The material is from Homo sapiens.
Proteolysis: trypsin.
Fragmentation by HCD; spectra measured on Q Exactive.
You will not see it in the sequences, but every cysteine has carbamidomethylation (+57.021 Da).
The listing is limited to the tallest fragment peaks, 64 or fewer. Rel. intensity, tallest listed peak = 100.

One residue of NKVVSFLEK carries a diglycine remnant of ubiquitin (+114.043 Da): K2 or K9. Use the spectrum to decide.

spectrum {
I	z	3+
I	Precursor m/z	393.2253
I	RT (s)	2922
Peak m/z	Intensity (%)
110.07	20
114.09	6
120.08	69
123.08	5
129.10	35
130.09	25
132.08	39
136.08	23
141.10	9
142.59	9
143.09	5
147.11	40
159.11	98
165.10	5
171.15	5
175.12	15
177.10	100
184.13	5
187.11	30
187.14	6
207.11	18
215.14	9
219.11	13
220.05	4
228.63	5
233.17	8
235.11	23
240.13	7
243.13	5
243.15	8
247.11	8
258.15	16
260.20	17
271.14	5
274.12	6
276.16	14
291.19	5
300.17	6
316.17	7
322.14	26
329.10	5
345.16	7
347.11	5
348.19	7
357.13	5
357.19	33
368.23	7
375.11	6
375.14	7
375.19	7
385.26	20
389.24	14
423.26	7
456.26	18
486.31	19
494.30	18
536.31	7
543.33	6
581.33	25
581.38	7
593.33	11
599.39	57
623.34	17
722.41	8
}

The signal assigned to y1 at 147.11, b2 at 357.19 and b3 at 456.26 is compatible with K2 and not with K9. The site turns out to be K2: NK[+114.0429]VVSFLEK.

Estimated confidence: 0.99
Marked peaks: y1 = 147.11; y2 = 276.16; y3 = 389.24; y4 = 536.31; y5 = 623.34; y6 = 722.41; b2 = 357.19; b3 = 456.26; b3^2 = 228.63; y1-18 = 129.10; y1-17 = 130.09; y2-18 = 258.15; int(SFL) = 348.19; immonium F = 120.08